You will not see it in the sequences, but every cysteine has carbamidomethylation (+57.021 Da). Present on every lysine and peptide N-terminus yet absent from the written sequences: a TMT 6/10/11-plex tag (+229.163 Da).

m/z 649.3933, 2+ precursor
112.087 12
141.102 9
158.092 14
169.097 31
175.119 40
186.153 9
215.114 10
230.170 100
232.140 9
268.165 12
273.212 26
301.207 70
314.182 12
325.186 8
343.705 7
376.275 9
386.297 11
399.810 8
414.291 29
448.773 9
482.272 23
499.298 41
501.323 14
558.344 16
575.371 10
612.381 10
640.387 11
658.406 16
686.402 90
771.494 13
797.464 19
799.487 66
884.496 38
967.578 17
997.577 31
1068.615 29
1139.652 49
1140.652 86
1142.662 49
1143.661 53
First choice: ALSGQLPAVGR (99%)
Modified residues: only the fixed ones
Molecular formula: C54[13C]4H101N16[15N]O16
Mass error: +0.3 ppm
Cleavages seen: 9 of 10
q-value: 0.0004
Neutral mass: 1296.772 Da
Interpreted peaks: 112.09 [immonium R-NH3], 141.10 [internal PA-CO], 158.09 [y1-NH3], 169.10 [internal PA], 175.12 [y1], 215.11 [y2-NH3], 230.17 [whole tag], 232.14 [y2], 268.17 [internal PAV], 273.21 [a1], 301.21 [b1], 314.18 [y3-NH3], 325.19 [internal PAVG], 386.30 [a2], 414.29 [b2], 482.27 [y5-NH3], 499.30 [y5], 501.32 [b3], 558.34 [b4], 612.38 [y6], 640.39 [parent-H2O²⁺], 658.41 [a5], 686.40 [b5], 771.49 [a6], 797.46 [y8], 799.49 [b6], 884.50 [y9], 967.58 [b8], 997.58 [y10]

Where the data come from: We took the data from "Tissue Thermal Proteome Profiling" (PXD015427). The sample originates from Rattus norvegicus. Proteins were subjected to digestion with trypsin. These are HCD spectra acquired on Q Exactive.